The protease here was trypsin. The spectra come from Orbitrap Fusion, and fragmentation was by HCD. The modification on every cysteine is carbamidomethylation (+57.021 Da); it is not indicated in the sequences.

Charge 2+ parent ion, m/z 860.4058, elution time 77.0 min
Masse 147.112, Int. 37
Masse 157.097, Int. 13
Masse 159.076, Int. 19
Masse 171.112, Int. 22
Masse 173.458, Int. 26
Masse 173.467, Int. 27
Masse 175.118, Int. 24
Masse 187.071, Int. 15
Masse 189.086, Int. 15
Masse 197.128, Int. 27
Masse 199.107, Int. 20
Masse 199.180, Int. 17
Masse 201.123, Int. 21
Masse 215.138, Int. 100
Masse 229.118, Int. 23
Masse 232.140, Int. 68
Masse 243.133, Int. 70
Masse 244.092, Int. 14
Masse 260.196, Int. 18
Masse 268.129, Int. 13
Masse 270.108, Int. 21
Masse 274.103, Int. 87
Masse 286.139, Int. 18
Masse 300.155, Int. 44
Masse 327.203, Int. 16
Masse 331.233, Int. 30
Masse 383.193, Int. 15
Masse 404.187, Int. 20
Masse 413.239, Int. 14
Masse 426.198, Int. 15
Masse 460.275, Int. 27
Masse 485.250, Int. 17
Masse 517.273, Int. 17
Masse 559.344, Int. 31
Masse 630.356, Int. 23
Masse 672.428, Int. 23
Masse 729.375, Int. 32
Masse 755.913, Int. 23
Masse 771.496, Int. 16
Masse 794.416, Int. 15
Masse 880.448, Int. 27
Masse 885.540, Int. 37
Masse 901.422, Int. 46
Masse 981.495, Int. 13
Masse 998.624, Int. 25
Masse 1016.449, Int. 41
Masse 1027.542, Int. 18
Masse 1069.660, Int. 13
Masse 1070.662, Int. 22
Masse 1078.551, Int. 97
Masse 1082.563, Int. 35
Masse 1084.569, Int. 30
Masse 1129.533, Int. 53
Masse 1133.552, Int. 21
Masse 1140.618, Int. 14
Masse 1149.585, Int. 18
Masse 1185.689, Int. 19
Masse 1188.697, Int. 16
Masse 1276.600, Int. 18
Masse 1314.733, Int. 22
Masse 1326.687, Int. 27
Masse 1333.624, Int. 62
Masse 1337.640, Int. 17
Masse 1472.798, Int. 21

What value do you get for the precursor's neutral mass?
1718.797 Da. Working: subtract the proton mass 1.00728 from the m/z, then multiply by 2.

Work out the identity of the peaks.
159.076  b_2
175.118  y_1
274.103  b_3
286.139  internal GDL
426.198  b_5-H2O
485.250  y_3
729.375  y_5
901.422  y_7
1016.449  y_8
1129.533  y_9
1276.600  y_10
1333.624  y_11

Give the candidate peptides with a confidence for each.
TGDLGFLDGDMLFYR
Estimated probability: 0.99

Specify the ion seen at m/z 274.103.
The ion b_3 accounts for m/z 274.103: the first 3 residues (TGD), charge 1+.